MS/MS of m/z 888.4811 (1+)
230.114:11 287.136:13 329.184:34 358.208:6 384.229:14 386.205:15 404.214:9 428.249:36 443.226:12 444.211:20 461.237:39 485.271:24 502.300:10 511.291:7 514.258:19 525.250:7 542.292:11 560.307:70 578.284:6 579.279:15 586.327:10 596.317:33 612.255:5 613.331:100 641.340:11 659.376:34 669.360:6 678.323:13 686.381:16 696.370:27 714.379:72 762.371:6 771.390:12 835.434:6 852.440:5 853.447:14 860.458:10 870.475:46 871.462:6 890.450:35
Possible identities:
#1 TQVVGQTGV, probability 0.99
Chemical formula: C37H65N11O14
Precursor error: +2.9 ppm
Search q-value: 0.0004
From protein: Transcription elongation factor SPT5 (SUPT5H, O00267)
Residues: 995-1003
Taxon: Homo sapiens
Neutral mass: 887.474 Da
Order not fixed by the main ion series: T1-Q2
What each peak is: [(230.11, "b(2)"), (287.14, "internal GQT"), (329.18, "b(3)"), (384.23, "internal QVVG"), (386.21, "y(4)-H2O"), (404.21, "y(4)"), (428.25, "b(4)"), (443.23, "y(5)-H2O"), (444.21, "y(5)-NH3"), (461.24, "y(5)"), (485.27, "b(5)"), (542.29, "y(6)-H2O"), (560.31, "y(6)"), (613.33, "b(6)"), (659.38, "y(7)"), (686.38, "a(7)"), (696.37, "b(7)-H2O"), (714.38, "b(7)"), (771.39, "b(8)"), (870.48, "prec-H2O"), (871.46, "prec-NH3")]

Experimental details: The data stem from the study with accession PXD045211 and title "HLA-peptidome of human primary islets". The material is from Homo sapiens. The study asks how interferon-alpha changes the HLA class I peptide repertoire presented by pancreatic beta cells, relevant to type 1 diabetes. This dataset holds the validation arm: HLA-I-bound peptides eluted from untreated primary human islet preparations from two non-diabetic donors, each injected twice. Protease: none. These spectra were measured on timsTOF SCP.